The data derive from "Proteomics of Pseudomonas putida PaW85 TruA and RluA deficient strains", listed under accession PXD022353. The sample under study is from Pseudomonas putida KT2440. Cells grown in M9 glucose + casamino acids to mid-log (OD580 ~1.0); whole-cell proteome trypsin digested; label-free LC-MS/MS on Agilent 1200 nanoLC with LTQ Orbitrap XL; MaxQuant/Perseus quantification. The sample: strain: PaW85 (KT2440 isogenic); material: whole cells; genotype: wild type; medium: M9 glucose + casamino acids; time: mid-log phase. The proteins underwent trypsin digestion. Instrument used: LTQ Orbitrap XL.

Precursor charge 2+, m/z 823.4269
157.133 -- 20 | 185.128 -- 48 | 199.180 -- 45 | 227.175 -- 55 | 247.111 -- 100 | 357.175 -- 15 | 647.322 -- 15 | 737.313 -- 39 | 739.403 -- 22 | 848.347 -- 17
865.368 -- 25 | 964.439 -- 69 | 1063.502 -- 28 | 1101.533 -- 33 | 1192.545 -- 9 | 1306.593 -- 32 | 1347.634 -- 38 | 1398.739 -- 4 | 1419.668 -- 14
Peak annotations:
964.439: y9
227.175: b2
199.180: a2
737.313: y7
1306.593: y12
1063.502: y10
865.368: y8
848.347: y8-NH3
357.175: internal-LNE
1419.668: y13
1192.545: y11
Interpretation: ILLNEVVQAGDMTDK [80%]; else ILLNEVVQGGDMTEK [5%]
Different peptides fit this precursor.
Precursor neutral mass: 1644.839 Da